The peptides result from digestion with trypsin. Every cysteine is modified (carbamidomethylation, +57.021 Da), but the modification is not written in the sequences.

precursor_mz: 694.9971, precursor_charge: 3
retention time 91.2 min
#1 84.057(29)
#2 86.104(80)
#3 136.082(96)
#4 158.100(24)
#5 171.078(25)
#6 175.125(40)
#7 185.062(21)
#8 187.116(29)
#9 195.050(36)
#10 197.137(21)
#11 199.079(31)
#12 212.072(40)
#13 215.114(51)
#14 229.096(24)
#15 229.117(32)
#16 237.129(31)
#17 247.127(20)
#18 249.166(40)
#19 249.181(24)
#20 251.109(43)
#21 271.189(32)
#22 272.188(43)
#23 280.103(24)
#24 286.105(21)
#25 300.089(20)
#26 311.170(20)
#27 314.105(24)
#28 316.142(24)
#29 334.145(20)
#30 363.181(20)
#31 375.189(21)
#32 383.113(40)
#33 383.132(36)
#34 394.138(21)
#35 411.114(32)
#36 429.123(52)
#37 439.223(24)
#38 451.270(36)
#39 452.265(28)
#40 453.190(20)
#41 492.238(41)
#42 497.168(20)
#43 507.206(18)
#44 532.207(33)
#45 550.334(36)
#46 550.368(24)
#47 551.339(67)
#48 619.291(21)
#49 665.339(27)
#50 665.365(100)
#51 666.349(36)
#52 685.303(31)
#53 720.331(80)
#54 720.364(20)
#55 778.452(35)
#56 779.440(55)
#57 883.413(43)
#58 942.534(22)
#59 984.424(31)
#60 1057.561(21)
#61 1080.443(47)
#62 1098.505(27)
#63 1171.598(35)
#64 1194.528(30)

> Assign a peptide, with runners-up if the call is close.
NNSTDVLQLNTYTQQMGR (confidence 99%)

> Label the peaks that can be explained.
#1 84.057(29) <unknown>
#2 86.104(80) <unknown>
#3 136.082(96) <unknown>
#4 158.100(24) <unknown>
#5 171.078(25) <unknown>
#6 175.125(40) <y1>
#7 185.062(21) <unknown>
#8 187.116(29) <unknown>
#9 195.050(36) <unknown>
#10 197.137(21) <unknown>
#11 199.079(31) <unknown>
#12 212.072(40) <b2-NH3>
#13 215.114(51) <y2-NH3>
#14 229.096(24) <b2>
#15 229.117(32) <unknown>
#16 237.129(31) <unknown>
#17 247.127(20) <unknown>
#18 249.166(40) <unknown>
#19 249.181(24) <unknown>
#20 251.109(43) <unknown>
#21 271.189(32) <unknown>
#22 272.188(43) <unknown>
#23 280.103(24) <unknown>
#24 286.105(21) <unknown>
#25 300.089(20) <unknown>
#26 311.170(20) <unknown>
#27 314.105(24) <unknown>
#28 316.142(24) <unknown>
#29 334.145(20) <unknown>
#30 363.181(20) <y3>
#31 375.189(21) <unknown>
#32 383.113(40) <unknown>
#33 383.132(36) <unknown>
#34 394.138(21) <unknown>
#35 411.114(32) <unknown>
#36 429.123(52) <unknown>
#37 439.223(24) <unknown>
#38 451.270(36) <unknown>
#39 452.265(28) <unknown>
#40 453.190(20) <unknown>
#41 492.238(41) <unknown>
#42 497.168(20) <unknown>
#43 507.206(18) <unknown>
#44 532.207(33) <b5>
#45 550.334(36) <unknown>
#46 550.368(24) <unknown>
#47 551.339(67) <unknown>
#48 619.291(21) <y5>
#49 665.339(27) <unknown>
#50 665.365(100) <unknown>
#51 666.349(36) <unknown>
#52 685.303(31) <unknown>
#53 720.331(80) <y6>
#54 720.364(20) <unknown>
#55 778.452(35) <unknown>
#56 779.440(55) <unknown>
#57 883.413(43) <y7>
#58 942.534(22) <unknown>
#59 984.424(31) <y8>
#60 1057.561(21) <unknown>
#61 1080.443(47) <unknown>
#62 1098.505(27) <y9>
#63 1171.598(35) <unknown>
#64 1194.528(30) <y10-NH3>
Likely also present: ESDDYIDVYIR/2 at m/z 694.32, with y3 451.270, y4 550.334, y5 665.365, y6 778.452